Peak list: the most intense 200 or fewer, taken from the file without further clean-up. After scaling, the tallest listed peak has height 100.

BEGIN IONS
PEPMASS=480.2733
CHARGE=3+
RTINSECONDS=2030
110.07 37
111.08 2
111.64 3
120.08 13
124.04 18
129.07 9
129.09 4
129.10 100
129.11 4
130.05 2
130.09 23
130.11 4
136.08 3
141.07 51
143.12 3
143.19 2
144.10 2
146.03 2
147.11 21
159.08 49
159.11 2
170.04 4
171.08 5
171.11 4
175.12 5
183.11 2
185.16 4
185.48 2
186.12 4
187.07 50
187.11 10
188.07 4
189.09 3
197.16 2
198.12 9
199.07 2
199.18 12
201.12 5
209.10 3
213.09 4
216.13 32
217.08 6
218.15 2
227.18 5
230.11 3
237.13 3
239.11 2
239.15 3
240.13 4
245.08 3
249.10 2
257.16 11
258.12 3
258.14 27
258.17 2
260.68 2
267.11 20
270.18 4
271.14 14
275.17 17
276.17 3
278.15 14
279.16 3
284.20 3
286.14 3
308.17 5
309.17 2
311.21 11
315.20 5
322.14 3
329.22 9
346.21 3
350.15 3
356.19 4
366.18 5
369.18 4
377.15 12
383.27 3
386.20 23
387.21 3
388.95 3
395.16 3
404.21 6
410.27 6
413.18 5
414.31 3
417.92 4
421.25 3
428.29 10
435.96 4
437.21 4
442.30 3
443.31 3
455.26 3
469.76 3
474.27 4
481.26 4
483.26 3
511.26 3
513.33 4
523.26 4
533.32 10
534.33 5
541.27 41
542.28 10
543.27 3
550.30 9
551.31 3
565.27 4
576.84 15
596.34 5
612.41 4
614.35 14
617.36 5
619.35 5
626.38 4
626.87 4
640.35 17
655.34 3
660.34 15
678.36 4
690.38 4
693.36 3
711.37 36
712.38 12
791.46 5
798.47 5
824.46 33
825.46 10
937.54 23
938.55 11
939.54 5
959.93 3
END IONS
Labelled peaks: y1 +K (147.11); y2 +Q (275.17); y3 +E (404.21); y4 +H (541.27); y4^2 (271.14); y5 +V (640.35); y6 +A (711.37); y6^2 (356.19); y7 +L (824.46); y8 +L (937.54); b2 +[+43.0058]-LT (258.14); y1-NH3 (130.09); y2-H2O (257.16); y3-H2O (386.20); y4-H2O (523.26); y6-H2O (693.36); b2-H2O (240.13); a1 (129.10); p-H2O^3 (474.27); int AV-CO (143.12); int AV (171.11); int LL-CO (199.18); int LL (227.18); int VH (237.13); int HE-CO (239.11); int HE-H2O (249.10); int HE (267.11); int LAV (284.20); int AVH (308.17); int VHE (366.18); int HEQ-H2O (377.15); int HEQ (395.16); int LAVH (421.25); Imm-H (110.07); Imm-F (120.08); Imm-H M+1 (111.08); y2-H2O M+1 (258.17); int AVH M+1 (309.17); y3-H2O M+1 (387.21); y4 M+1 (542.28); y6 M+1 (712.38); y7 M+1 (825.46); y8 M+1 (938.55)
Leading candidate: [+43.0058]-LTPFLLAVHEQK
How sure: very high
Mods: carbamylation on the N-terminus; Theoretical neutral mass: 1437.7980 Da; Explained intensity: 50%

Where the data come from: Species sampled: Homo sapiens. Tandem mass spectra were obtained by HCD.